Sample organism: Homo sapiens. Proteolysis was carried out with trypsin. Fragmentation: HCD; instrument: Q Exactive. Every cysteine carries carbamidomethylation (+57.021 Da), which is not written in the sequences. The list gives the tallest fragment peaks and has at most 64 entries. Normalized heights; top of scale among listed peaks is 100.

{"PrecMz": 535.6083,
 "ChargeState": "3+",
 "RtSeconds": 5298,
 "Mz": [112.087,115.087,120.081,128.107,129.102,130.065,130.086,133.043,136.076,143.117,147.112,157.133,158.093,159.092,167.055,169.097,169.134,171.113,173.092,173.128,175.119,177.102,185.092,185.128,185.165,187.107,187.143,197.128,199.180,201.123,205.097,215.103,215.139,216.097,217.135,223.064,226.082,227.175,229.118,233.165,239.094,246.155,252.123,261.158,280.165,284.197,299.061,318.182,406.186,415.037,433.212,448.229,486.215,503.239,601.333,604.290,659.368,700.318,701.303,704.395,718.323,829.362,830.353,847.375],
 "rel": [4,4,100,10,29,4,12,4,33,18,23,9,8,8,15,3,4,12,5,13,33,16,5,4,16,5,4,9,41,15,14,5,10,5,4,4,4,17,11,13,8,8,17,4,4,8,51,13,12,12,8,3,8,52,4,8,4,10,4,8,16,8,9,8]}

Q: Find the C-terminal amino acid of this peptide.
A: Arginine, R.

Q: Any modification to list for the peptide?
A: Negative.

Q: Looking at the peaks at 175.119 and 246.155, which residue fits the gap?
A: Here the gap is 71.036, a match for alanine (A) with its residue mass of 71.037.

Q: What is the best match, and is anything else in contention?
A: LLGFLDVENTPCAR, 99%

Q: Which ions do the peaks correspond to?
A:
175.119  y1
246.155  y2
406.186  y3
503.239  y4
252.123  y4^2
604.290  y5
718.323  y6
847.375  y7
227.175  b2
284.197  b3
659.368  b6
158.093  y1-NH3
486.215  y4-NH3
700.318  y6-H2O
701.303  y6-NH3
829.362  y7-H2O
830.353  y7-NH3
199.180  a2
143.117  int. LG-CO
171.113  int. LG
177.102  int. GF-CO
187.107  int. DV-CO
201.123  int. LD-CO
205.097  int. GF
215.103  int. DV
216.097  int. NT
229.118  int. LD
233.165  int. FL-CO
261.158  int. FL
318.182  int. LGF
112.087  R-NH3 immonium
120.081  F immonium
133.043  C(cam) immonium

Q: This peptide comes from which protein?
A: Cytochrome c oxidase assembly protein COX20, mitochondrial (COX20, Q5RI15), residues 18 to 31.

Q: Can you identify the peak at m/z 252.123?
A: Assignment for m/z 252.123: y4^2, i.e. the last 4 residues (PCAR), charge 2+.